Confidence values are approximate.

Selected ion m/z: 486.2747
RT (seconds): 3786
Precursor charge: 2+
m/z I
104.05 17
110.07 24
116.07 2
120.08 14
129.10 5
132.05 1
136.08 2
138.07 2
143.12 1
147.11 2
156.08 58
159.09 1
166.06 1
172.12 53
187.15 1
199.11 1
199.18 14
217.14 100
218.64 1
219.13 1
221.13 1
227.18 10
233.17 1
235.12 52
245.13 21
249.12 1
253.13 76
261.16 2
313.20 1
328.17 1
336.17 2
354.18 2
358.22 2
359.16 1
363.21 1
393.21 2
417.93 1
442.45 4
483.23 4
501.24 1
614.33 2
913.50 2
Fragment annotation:
m/z 156.08: y1
m/z 253.13: y2
m/z 354.18: y3
m/z 501.24: y4
m/z 614.33: y5
m/z 245.13: b2
m/z 358.22: b3
m/z 138.07: y1-H2O
m/z 235.12: y2-H2O
m/z 336.17: y3-H2O
m/z 483.23: y4-H2O
m/z 217.14: a2
m/z 199.11: TP internal
m/z 199.18: IL-CO internal
m/z 221.13: FT-CO internal
m/z 227.18: IL internal
m/z 233.17: LF-CO internal
m/z 249.12: FT internal
m/z 261.16: LF internal
m/z 110.07: imm(H)
m/z 120.08: imm(F)
Peptide: MILLFTPH
Chance of being right: 99%
Chemical formula: C47H74N10O10S | Precursor error: +3.9 ppm | Intensity explained: 79% | Cleavages seen: 6 of 7 | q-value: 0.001 | Source protein: P-II family nitrogen regulator (TPHV1_70038, A0A0B7H1R9) | Protein positions: 7-14 | Measured neutral mass: 970.535 Da | Stretches of unproven order: M1-I2

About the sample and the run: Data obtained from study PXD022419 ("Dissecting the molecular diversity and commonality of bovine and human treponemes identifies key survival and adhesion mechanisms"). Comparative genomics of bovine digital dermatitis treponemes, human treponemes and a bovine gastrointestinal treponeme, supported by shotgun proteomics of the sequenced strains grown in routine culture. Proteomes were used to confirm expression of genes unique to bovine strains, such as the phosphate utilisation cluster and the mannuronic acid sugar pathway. Experimental condition: material: cell pellet. The digest was prepared with trypsin. Acquired on Q Exactive.